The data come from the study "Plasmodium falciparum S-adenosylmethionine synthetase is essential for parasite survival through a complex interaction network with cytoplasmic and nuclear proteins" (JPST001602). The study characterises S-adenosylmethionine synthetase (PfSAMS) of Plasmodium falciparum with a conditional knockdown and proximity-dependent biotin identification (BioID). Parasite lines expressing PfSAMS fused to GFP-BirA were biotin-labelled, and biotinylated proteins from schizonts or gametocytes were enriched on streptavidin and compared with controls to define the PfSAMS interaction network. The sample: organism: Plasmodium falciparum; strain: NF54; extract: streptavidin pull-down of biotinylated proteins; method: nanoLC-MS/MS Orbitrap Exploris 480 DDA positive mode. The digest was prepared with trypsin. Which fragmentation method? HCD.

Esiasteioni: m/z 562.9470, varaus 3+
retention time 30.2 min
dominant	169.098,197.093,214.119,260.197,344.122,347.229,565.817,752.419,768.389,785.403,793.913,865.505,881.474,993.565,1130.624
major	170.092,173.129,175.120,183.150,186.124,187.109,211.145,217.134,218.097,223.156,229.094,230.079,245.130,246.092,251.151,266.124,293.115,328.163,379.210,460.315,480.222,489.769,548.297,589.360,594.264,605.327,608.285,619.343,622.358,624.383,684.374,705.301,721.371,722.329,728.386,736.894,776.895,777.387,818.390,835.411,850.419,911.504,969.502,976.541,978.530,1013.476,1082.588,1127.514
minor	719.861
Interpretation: NMDPFIESEHIINK
Probability correct: 0.90
Modifications: none
Chemical formula: C74H115N19O24S
Precursor error: +6.4 ppm
Matched intensity: 5%
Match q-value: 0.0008
Measured neutral mass: 1685.819 Da
Ion assignments:
ion	m/z
a2	218.10
b2	246.09
y5	624.38
y12(2+)	721.37
y8	969.50
y9	1082.59
Apparently also in the isolation window: VNNDLHQIYEISLK (3+, m/z 562.64): b2 214.12, y2 260.20, b3 328.16, y3 347.23, y4 460.32, y5 589.36, y6 752.42, y7 865.51, y8 993.57, y9 1130.62